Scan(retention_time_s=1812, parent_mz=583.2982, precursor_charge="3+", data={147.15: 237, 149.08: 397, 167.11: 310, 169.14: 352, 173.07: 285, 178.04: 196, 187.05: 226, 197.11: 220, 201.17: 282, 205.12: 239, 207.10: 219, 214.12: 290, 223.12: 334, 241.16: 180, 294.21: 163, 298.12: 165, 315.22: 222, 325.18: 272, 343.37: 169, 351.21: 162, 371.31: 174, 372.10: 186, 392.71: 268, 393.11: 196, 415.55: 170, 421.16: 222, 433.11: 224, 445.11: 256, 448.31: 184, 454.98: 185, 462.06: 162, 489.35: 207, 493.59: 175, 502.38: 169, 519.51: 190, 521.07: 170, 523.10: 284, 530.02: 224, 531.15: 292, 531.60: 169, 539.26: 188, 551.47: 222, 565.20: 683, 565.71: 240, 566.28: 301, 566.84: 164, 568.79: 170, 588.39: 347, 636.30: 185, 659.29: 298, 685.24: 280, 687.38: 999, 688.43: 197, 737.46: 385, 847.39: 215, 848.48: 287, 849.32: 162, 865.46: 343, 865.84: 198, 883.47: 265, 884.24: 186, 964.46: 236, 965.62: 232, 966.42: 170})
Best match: WRGGMVPVQTSTETAK [99%]
Share of listed intensity explained: 27%; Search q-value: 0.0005; Neutral mass: 1746.873 Da
Matched peaks:
147.15 y(1)
315.22 a(2)
325.18 b(2)-H2O
392.71 b(7)^2
448.31 y(4)
531.60 y(10)^2
588.39 b(5)
636.30 y(6)
687.38 b(6)
688.43 b(6) iso1
737.46 y(7)
865.46 y(8)
883.47 b(8)
964.46 y(9)

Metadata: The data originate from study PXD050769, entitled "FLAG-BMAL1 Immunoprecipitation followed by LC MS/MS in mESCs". The origin of the sample is Mus musculus. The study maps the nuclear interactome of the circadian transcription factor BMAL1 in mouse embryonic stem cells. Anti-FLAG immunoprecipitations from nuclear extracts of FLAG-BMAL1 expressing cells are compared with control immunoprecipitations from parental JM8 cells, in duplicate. Sample conditions: strain: embryonic stem cells; material: nuclear extract; genotype: FLAG-BMAL1 expressing; treatment: anti-FLAG immunoprecipitation; extract: anti-FLAG pull-down, on-bead tryptic digest. Proteolysis was carried out with trypsin. Note that the data were acquired on LTQ Orbitrap with HCD fragmentation. Fragment m/z values are accurate only to about 0.5.